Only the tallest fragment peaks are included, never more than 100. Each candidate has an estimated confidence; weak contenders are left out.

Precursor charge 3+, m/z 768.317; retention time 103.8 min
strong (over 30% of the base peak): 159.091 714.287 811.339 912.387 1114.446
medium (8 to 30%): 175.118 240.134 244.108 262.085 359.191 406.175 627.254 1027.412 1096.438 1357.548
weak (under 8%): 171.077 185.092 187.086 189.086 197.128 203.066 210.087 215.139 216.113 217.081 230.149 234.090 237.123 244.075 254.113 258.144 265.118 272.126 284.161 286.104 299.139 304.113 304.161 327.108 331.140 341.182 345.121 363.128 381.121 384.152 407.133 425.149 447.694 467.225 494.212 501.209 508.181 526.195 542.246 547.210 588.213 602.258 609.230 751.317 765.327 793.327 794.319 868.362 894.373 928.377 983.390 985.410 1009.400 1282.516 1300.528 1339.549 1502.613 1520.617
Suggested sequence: GSITC[Carbamidomethyl]TYYGWSDTPSC[Carbamidomethyl]YER, near certain, 99%
Mods: carbamidomethylation on C5 and carbamidomethylation on C16 | Monoisotopic mass: 2301.9307 Da | Cleavages seen: 14 of 18 | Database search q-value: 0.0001 | Stretches of unproven order: G1-I3, C5-Y7
Explained peaks:
175.118 y1
304.161 y2
467.225 y3
627.254 y4
714.287 y5
811.339 y6
406.175 y6^2+
912.387 y7
1027.412 y8
1114.446 y9
1300.528 y10
1357.548 y11
1520.617 y12
258.144 b3
359.191 b4
793.327 y6-H2O
794.319 y6-NH3
894.373 y7-H2O
447.694 y7-H2O^2+
1009.400 y8-H2O
1096.438 y9-H2O
1282.516 y10-H2O
240.134 b3-H2O
341.182 b4-H2O
501.209 b5-H2O
602.258 b6-H2O
765.327 b7-H2O
928.377 b8-H2O
985.410 b9-H2O
230.149 a3
185.092 PS internal
189.086 DT-CO internal
197.128 IT-H2O internal
203.066 SD internal
215.139 IT internal
216.113 GW-CO internal
217.081 DT internal
234.090 TC[Carbamidomethyl]-CO internal
237.123 TY-CO internal
244.075 TC[Carbamidomethyl]-H2O internal
244.108 GW internal
262.085 TC[Carbamidomethyl] internal
265.118 TY internal
286.104 SDT-H2O internal
304.113 SDT internal
331.140 GWS internal
345.121 PSC[Carbamidomethyl] internal
384.152 YYG internal
425.149 C[Carbamidomethyl]TY internal
526.195 TC[Carbamidomethyl]TY internal
588.213 C[Carbamidomethyl]TYY internal
159.091 imm(W)

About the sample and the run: Proteins were subjected to digestion with trypsin. Source instrument: Q Exactive Plus.